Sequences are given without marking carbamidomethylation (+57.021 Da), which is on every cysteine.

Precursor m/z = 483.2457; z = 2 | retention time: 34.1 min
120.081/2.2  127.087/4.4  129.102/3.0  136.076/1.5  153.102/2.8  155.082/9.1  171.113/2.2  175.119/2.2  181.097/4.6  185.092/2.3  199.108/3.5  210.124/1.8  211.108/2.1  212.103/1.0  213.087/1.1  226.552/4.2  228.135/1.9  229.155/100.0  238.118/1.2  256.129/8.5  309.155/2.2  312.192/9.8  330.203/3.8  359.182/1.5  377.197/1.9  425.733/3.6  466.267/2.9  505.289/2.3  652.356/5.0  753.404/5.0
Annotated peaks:
175.119 y1 +R
377.197 y2 +W[Oxidation]
505.289 y3 +K
652.356 y4 +F
753.404 y5 +T
425.733 y6²⁺ +P
213.087 b2 +DP
359.182 y2-H2O
185.092 a2
120.081 F immonium
Suggested sequence: DPTFKW[Oxidation]R - low
Measured neutral mass: 964.477 Da

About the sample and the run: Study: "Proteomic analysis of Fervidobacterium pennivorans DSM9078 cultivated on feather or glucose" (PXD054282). Sample from Fervidobacterium pennivorans DSM 9078. Conditions of this sample: strain: DSM 9078; genome: CP003260. Digest: trypsin. Source instrument: Orbitrap Exploris 480.